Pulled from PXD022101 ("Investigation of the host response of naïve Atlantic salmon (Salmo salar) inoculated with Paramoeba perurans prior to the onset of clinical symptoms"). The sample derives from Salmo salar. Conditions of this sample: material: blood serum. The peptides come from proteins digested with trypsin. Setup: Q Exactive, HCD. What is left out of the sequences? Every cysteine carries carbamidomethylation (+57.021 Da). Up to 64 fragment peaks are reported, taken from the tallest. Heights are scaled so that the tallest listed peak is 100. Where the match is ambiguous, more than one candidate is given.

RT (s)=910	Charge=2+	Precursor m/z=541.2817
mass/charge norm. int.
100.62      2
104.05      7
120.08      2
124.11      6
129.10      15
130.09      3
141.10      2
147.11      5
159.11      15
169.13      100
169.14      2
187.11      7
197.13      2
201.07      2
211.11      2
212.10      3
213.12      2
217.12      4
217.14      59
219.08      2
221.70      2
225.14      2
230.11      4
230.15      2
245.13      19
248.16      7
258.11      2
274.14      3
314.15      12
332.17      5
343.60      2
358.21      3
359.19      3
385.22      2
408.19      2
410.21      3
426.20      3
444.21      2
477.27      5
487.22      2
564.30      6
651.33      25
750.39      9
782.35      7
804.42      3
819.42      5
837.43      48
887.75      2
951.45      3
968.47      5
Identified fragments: a2 at 217.14, y8 at 837.43, y6 at 651.33, b2 at 245.13, int. SV-CO at 159.11, y1-H2O at 129.10, b3-H2O at 314.15, y7 at 750.39, y2 at 248.16, int. SV at 187.11, Imm-M at 104.05, y5 at 564.30, b3 at 332.17, y9 at 968.47, y1 at 147.11, y4 at 477.27, y8-H2O at 819.42, int. TQ at 230.11, y1-NH3 at 130.09, int. TQ-H2O at 212.10, y3-H2O at 358.21, y3-NH3 at 359.19, y9-NH3 at 951.45, y8-H2O 2+ at 410.21, y5-NH3 2+ at 274.14, int. MS-H2O at 201.07, y2-H2O at 230.15, int. MS at 219.08
Shortlist:
* LMSVSSTQTK (confidence 99%)
Chemical formula: C44H80N12O17S; Intensity explained: 65%; Cleavages seen: 8 of 9; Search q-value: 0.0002; Source protein: Apolipoprotein B-100 (apoba, A0A1S3SQ44); Observed mass: 1080.549 Da